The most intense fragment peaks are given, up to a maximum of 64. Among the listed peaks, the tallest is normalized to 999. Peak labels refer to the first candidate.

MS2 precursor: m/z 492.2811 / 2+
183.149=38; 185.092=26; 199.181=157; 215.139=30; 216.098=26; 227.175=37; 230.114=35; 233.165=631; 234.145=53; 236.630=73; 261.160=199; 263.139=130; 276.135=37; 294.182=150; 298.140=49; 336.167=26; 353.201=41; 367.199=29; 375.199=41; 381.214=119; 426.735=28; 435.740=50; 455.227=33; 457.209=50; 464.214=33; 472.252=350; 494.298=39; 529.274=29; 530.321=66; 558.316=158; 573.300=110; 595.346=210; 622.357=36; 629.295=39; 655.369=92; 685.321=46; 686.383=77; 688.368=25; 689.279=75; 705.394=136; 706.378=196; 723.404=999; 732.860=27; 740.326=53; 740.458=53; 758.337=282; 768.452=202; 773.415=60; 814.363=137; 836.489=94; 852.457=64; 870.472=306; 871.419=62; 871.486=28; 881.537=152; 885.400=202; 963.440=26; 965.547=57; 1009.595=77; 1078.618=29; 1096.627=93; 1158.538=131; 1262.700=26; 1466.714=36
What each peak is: 234.145 y2+; 381.214 y3+; 494.298 y4+; 595.346 y5+; 723.404 y6+; 870.472 y7+; 435.740 y7++; 261.160 b2+; 705.394 y6-H2O+; 706.378 y6-NH3+; 353.201 y6-H2O++; 852.457 y7-H2O+; 426.735 y7-H2O++; 472.252 b4-H2O+; 233.165 a2+; 215.139 internal TI; 230.114 internal QT; 276.135 internal FQ; 871.486 y7+ isotope
Plausible peptides:
1. LFQTIFSK (very high)
Precursor mass error: -1.1 ppm; Bond coverage: 6 of 7; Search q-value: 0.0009

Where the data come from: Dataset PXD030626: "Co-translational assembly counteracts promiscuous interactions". The specimen is from Saccharomyces cerevisiae. The study asks whether structural motifs in yeast nucleoporins drive co-translational assembly of nuclear pore subcomplexes. Quantitative mass spectrometry of StrepII-tagged Nsp1 pull-downs compared complex composition between Nup57 wild-type and Nup57 mutant strains (alpha-beta domain deletion and CCS1 chimeras with Nup82). The sample: material: affinity pull-down eluate. Enzymatic digestion was performed using trypsin. The data come from Orbitrap Fusion Lumos. Peaks come from MaxQuant's processed lists, in which most multiply charged fragments are given as 1+.